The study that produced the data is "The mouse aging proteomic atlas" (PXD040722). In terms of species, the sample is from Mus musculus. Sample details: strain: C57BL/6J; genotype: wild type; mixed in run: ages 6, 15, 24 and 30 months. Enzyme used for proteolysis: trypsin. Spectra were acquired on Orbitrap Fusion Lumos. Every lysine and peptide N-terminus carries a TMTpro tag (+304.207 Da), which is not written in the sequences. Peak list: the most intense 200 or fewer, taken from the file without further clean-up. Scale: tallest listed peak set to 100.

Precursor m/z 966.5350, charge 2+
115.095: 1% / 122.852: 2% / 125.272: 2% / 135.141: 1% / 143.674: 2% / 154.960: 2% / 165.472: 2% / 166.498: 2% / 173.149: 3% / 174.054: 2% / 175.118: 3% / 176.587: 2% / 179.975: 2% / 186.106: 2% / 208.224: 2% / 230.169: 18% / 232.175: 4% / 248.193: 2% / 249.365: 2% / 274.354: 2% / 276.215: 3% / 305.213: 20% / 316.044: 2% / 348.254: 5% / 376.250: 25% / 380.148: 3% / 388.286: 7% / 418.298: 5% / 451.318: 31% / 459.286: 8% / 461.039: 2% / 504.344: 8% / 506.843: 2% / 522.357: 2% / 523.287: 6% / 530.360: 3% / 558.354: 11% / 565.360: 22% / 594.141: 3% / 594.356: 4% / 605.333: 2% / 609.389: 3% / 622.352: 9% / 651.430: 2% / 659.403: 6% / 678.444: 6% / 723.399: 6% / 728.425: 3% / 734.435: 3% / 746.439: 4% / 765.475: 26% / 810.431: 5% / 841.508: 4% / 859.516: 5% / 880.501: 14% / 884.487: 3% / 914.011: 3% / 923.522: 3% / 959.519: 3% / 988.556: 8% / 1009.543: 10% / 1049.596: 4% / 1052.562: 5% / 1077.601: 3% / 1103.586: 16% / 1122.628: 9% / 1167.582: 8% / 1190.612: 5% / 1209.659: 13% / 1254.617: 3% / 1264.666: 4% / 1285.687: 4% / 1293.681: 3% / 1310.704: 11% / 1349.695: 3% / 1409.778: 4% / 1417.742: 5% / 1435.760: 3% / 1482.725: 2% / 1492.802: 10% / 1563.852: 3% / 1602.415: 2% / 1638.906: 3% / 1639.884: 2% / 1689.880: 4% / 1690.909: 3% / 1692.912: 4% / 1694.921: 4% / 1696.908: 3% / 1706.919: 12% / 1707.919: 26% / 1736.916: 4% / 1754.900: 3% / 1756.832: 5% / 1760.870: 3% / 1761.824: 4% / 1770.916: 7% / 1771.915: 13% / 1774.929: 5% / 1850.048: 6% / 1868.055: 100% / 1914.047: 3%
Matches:
1. AM[Oxidation]VTSLEDSLNK (prob. 0.99)
Monoisotopic mass: 1931.0531 Da
Precursor mass error: +1.2 ppm
Explained intensity: 47%
Bonds covered: 11 of 11
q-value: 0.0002
Protein's organism: Mus musculus
Measured neutral mass: 1931.055 Da
Order taken from the database: none
Fragment ions: 451.32 is y1, 565.36 is y2, 678.44 is y3, 765.48 is y4, 880.50 is y5, 1009.54 is y6, 1122.63 is y7, 1209.66 is y8, 605.33 is y8(2+), 1310.70 is y9, 1409.78 is y10, 376.25 is b1, 523.29 is b2, 622.35 is b3, 723.40 is b4, 810.43 is b5, 923.52 is b6, 1052.56 is b7, 1167.58 is b8, 1254.62 is b9, 1293.68 is y9-NH3, 1492.80 is y11-CH4SO, 459.29 is b2-CH4SO, 558.35 is b3-CH4SO, 659.40 is b4-CH4SO, 859.52 is b6-CH4SO, 988.56 is b7-CH4SO, 1103.59 is b8-CH4SO, 1190.61 is b9-CH4SO, 1349.70 is b10-H2O, 1417.74 is b11-CH4SO, 348.25 is a1, 594.36 is a3, 305.21 is cleaved tag